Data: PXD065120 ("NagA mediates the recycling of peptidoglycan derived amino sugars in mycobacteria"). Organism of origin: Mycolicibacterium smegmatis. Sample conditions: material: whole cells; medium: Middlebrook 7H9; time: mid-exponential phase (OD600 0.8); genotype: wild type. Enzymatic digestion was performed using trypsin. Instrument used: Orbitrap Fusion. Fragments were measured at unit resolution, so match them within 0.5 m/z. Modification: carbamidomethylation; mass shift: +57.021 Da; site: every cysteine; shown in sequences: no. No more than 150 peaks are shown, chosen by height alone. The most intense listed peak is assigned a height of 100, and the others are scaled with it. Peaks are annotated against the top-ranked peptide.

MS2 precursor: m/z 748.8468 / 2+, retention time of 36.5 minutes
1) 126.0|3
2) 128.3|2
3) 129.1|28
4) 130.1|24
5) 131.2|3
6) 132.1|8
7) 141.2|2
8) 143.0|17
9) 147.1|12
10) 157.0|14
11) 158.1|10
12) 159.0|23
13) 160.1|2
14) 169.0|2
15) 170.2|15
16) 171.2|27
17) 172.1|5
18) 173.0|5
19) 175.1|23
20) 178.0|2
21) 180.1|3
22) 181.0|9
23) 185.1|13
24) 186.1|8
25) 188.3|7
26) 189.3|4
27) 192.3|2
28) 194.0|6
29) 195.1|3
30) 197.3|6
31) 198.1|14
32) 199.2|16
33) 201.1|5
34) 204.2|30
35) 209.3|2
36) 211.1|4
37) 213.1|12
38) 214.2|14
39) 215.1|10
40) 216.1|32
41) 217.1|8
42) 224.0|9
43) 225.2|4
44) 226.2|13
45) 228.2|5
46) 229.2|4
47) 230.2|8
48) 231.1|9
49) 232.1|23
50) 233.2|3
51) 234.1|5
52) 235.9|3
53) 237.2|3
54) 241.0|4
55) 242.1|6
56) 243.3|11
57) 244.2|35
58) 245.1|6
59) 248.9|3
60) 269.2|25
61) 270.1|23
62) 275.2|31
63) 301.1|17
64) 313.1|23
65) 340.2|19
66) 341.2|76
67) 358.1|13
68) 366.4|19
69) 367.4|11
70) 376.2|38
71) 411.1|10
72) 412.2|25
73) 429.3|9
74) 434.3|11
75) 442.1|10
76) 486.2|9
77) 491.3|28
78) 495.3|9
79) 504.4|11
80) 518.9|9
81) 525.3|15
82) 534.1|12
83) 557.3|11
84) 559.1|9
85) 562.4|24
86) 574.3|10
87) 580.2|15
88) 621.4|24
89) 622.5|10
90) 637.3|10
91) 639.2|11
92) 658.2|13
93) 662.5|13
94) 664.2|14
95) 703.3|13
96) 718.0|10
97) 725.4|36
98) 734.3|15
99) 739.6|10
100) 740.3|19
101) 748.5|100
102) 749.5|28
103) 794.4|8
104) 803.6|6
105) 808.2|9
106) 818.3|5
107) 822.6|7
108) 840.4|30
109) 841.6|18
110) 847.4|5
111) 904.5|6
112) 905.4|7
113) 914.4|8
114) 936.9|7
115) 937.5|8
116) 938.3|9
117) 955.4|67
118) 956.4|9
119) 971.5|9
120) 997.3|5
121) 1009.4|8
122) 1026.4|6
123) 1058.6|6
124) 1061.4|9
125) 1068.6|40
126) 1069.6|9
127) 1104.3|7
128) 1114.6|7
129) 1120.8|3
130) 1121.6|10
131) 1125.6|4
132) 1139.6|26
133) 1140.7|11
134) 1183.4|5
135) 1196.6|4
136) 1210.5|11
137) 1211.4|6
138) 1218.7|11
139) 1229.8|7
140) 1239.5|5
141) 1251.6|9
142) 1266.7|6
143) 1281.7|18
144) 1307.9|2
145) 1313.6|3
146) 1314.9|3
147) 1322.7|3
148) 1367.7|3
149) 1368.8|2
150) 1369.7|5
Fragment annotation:
y1-H2O	129.1
y1	147.1
b2-H2O	198.1
b2-NH3	199.2
y2	204.2
b2	216.1
b3-H2O	269.2
y3	275.2
b4-H2O	340.2
b4-NH3	341.2
b4	358.1
y4	376.2
b5-NH3	412.2
b5	429.3
y5	491.3
b6-NH3	525.3
y6	562.4
y7	725.4
y8	840.4
y8 13C	841.6
y9	955.4
y9 13C	956.4
y10	1068.6
y10 13C	1069.6
b11 or y11-H2O	1121.6
y11	1139.6
y11 13C	1140.7
y12	1210.5
y12 13C	1211.4
y13	1281.7
a14	1322.7
Hits: {"QSAAAIDDYADTAGK": 0.99}
Modifications: none
Calculated mass: 1495.6791 Da
Explained intensity: 38%
Cleavages seen: 13 of 14
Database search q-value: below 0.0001
Protein match: Short chain dehydrogenase (MSMEG_2026, A0QU00)
Organism: Mycolicibacterium smegmatis
Precursor neutral mass: 1495.679 Da
Residues whose order the peaks leave open: Q1-S2